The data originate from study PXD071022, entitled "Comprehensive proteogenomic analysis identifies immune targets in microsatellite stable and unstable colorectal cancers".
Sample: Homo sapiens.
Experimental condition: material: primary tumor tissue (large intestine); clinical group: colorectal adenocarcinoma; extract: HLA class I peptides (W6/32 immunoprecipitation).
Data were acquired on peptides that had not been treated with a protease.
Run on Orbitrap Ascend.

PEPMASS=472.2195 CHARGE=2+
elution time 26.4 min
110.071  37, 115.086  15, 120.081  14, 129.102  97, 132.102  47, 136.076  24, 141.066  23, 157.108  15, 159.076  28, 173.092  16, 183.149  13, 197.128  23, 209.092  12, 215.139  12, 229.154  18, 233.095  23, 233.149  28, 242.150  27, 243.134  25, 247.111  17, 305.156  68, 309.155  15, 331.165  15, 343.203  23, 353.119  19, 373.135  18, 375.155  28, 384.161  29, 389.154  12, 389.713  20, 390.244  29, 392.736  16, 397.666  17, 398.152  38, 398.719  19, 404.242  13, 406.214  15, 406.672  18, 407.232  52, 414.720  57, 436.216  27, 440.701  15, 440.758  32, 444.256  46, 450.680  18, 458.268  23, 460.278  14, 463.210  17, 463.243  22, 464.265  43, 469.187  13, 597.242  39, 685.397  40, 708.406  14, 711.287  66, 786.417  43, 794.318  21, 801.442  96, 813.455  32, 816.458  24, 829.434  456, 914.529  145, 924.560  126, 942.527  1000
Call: MEHAQNTL
ID confidence: 90%
Precursor error: +1.6 ppm
Intensity explained: 11%
Bonds covered: 5 of 7
Fragment matches: 110.071 (immonium H) | 132.102 (y1) | 215.139 (y2-H2O) | 233.095 (a2) | 233.149 (y2) | 397.666 (b7-H2O^2) | 398.152 (b3) | 406.672 (b7^2) | 463.210 (precursor-H2O^2) | 469.187 (b4) | 597.242 (b5) | 711.287 (b6) | 794.318 (b7-H2O)